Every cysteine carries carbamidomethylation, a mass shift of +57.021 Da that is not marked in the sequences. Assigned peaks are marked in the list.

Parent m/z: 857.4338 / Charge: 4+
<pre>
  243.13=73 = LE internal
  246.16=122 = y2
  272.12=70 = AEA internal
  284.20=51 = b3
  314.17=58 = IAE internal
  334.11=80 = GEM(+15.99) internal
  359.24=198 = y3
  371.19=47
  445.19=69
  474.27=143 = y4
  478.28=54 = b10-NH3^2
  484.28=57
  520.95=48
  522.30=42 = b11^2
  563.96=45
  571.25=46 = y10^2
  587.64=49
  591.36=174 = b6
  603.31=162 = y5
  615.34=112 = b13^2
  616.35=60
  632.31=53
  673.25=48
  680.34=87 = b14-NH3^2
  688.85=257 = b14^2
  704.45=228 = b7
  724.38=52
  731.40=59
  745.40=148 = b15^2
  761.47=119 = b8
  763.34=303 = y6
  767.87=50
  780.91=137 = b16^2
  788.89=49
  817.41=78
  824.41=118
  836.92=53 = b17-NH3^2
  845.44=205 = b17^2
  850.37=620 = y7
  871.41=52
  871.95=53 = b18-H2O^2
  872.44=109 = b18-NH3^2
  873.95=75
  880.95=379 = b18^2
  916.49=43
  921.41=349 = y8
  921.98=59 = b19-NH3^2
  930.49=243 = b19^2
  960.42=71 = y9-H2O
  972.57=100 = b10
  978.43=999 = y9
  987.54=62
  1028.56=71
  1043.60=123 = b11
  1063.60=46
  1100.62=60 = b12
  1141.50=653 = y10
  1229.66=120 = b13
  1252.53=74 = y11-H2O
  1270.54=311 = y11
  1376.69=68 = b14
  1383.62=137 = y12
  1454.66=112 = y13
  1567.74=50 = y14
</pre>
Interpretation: ILGAHVIGPNAGEM(+15.99)IAEAVIALEYGASCEDIAR
Assignment confidence: high, 99%
PTMs: oxidation on M14
Molecular formula: C148H240N40O49S2
Mass error: +3.0 ppm
Bond coverage: 26 of 32
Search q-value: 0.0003

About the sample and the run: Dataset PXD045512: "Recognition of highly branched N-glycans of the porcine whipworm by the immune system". organism=Trichuris suis. Proteins were digested with trypsin. Instrument used: Q Exactive.